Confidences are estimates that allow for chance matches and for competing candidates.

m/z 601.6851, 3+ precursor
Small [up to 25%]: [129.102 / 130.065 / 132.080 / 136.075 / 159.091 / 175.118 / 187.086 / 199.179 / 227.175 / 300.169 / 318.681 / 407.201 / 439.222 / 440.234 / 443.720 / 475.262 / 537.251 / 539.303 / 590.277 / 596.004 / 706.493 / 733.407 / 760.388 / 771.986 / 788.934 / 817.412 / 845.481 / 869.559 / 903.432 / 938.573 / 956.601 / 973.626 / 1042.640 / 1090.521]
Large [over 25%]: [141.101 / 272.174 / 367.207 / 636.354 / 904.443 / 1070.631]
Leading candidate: ILIRPLYSNPPVHGAR - high
Modifications: none
Formula: C83H135N25O20
Backbone bonds with an ion: 9 of 15
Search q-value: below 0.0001
Protein match: Aspartate aminotransferase (got-2.2, Q17994)
Order not shown by the fragments: I3-L6, S8-N9, H13-A15
Explained peaks:
136.075,immonium Y
175.118,y1
199.179,a2
227.175,b2
318.681,y6 2+
367.207,y7 2+
440.234,y4
539.303,y5
596.004,precursor-NH3 3+
636.354,y6
706.493,b6
733.407,y7
788.934,y14 2+
845.481,y15 2+
869.559,b7
938.573,b8-H2O
1042.640,a9
1070.631,b9

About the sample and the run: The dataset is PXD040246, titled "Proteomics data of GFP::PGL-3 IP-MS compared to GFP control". Organism of origin: Caenorhabditis elegans. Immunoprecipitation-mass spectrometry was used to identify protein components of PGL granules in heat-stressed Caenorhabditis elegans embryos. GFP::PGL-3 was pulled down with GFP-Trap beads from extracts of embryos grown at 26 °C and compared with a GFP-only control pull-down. The proteins were cleaved with trypsin. Instrument: Orbitrap Exploris 480, HCD.